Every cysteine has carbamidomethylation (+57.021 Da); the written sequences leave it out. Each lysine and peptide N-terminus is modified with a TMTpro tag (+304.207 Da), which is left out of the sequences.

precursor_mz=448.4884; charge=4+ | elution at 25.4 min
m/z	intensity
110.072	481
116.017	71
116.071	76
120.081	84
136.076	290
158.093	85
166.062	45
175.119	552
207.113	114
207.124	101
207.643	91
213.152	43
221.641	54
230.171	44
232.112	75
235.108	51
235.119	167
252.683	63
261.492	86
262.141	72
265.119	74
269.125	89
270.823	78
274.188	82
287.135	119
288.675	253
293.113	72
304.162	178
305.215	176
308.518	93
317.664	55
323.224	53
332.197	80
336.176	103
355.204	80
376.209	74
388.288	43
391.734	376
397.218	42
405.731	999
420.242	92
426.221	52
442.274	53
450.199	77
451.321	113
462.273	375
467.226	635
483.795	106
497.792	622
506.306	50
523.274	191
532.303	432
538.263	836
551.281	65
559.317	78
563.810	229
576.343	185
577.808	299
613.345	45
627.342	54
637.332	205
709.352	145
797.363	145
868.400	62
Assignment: RDPHLACVAYER, probability 99%
Elemental formula: C71[13C]7H124N22[15N]2O22S | Monoisotopic mass: 1789.9218 Da | Precursor mass error: +1.5 ppm | Backbone bonds with an ion: 9 of 11 | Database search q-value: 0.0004 | Precursor neutral mass: 1789.924 Da | Residues the ladder does not order: R1-D2, P3-H4
Peaks accounted for:
110.072	H immonium
136.076	Y immonium
158.093	y1-NH3
175.119	y1
207.113	int(AY-CO)
207.124	int(PH-CO)
235.108	int(AY)
235.119	int(PH)
265.119	int(YE-CO)
270.823	b4(3+)
287.135	y2-NH3
288.675	b2(2+)
293.113	int(YE)
304.162	y2
305.215	intact tag
308.518	b5(3+)
332.197	b6(3+)
397.218	b4-NH3(2+)
405.731	b4(2+)
450.199	y3-NH3
462.273	b5(2+)
467.226	y3
497.792	b6(2+)
538.263	y4
559.317	b2-NH3
576.343	b2
577.808	b7(2+)
627.342	b8(2+)
637.332	y5
797.363	y6
868.400	y7

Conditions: Organism: Homo sapiens. Conditions of this sample: material: cells; health: childhood B cell precursor acute lymphoblastic leukemia; extract: soluble protein after heat treatment; fraction: 55. Digestion enzyme: trypsin. How were the spectra acquired? On Q Exactive HF, using HCD.